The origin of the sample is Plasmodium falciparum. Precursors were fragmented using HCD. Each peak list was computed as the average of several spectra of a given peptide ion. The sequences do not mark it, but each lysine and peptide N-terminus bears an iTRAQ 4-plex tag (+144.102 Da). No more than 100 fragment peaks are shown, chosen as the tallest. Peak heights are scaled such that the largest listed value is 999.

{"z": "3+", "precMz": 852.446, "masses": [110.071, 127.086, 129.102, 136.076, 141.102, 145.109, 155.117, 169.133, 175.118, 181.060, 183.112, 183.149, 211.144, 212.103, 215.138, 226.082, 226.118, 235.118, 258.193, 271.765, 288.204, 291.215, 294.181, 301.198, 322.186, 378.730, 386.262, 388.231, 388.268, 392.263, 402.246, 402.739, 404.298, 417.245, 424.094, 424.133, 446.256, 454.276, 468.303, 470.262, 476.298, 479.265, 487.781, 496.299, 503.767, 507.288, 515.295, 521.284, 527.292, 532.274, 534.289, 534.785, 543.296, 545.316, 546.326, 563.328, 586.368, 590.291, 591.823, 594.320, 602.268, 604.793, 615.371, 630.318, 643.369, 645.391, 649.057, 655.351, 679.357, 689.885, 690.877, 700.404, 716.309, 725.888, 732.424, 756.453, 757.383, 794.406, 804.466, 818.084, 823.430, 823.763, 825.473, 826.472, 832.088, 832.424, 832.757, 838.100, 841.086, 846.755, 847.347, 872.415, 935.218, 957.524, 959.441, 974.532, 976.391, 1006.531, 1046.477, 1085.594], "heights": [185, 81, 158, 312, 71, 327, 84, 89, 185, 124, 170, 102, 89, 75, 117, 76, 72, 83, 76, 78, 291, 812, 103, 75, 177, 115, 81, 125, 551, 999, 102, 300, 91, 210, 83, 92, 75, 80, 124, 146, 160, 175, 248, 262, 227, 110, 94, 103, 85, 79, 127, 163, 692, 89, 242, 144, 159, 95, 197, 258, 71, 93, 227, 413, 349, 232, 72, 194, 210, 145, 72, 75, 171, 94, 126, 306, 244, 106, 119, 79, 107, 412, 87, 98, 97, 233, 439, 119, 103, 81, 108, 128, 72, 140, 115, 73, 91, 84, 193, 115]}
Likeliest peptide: LTHFLSNQPLTISSDYSDTK
Assignment confidence: very high
Modified residues: only the fixed ones; Elemental formula: C108[13C]6H179N27[15N]2O37; Theoretical neutral mass: 2554.3159 Da; Explained intensity: 43%; Cleavages seen: 15 of 19; Order not shown by the fragments: T2-H3, S6-N7, L10-I12
Fragment assignments:
* 291.215 = y1
* 392.263 = y2
* 507.288 = y3
* 594.320 = y4
* 757.383 = y5
* 872.415 = y6
* 959.441 = y7
* 1046.477 = y8
* 258.193 = b1
* 496.299 = b3
* 643.369 = b4
* 322.186 = b4++
* 756.453 = b5
* 378.730 = b5++
* 957.524 = b7
* 479.265 = b7++
* 1085.594 = b8
* 543.296 = b8++
* 591.823 = b9++
* 825.473 = b6-H2O
* 470.262 = b7-H2O++
* 534.289 = b8-H2O++
* 534.785 = b8-NH3++
* 689.885 = b11-H2O++
* 468.303 = a3
* 615.371 = a4
* 110.071 = imm. H
* 136.076 = imm. Y
* 145.109 = tag ion